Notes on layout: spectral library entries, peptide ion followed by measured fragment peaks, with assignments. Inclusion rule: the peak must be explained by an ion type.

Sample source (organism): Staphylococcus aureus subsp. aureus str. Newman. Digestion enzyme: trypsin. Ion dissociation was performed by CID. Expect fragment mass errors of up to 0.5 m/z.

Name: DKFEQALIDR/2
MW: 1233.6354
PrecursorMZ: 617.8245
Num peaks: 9
502.24 119 b4-H2O
516.34 171 y4
560.40 281 y9 2+
587.52 161 y5
608.62 999 p-H2O 2+
715.49 159 y6
815.48 130 b7-NH3
844.52 235 y7
991.59 406 y8
Match confidence: high